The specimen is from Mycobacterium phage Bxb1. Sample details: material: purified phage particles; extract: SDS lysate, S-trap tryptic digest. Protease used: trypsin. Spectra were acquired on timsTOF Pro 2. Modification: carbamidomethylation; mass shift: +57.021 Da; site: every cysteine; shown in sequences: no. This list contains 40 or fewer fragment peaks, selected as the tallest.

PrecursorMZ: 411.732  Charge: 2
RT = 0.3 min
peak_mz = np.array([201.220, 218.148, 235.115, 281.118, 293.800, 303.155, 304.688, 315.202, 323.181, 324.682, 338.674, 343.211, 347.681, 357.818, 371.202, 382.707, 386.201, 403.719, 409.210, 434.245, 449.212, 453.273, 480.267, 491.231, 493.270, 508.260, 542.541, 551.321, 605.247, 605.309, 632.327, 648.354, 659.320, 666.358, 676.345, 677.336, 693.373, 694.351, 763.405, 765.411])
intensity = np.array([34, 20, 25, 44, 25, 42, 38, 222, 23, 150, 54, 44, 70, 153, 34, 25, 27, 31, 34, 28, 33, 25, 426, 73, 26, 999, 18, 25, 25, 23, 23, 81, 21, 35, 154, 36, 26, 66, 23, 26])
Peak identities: 218.148 is y2 +AK; 315.202 is y3 +P; 551.321 is y5 +VH; 666.358 is y6 +D; 371.202 is b3 +RDV; 508.260 is b4 +H; 605.309 is b5 +P; 303.155 is b5²⁺; 676.345 is b6 +A; 338.674 is b6²⁺; 434.245 is y4-H2O; 648.354 is y6-H2O; 324.682 is y6-H2O²⁺; 491.231 is b4-NH3; 659.320 is b6-NH3; 343.211 is a3; 235.115 is HP internal; 449.212 is DVHP internal
Candidate sequences: {"RDVHPAK": 0.99}
Molecular formula: C35H59N13O10; Matched intensity: 63%; Cleavages seen: 6 of 6; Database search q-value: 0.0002; Protein match: Major capsid protein (14, Q9B0A7); Location: 84-90; Taxon: Mycobacterium phage; Stretches of unproven order: none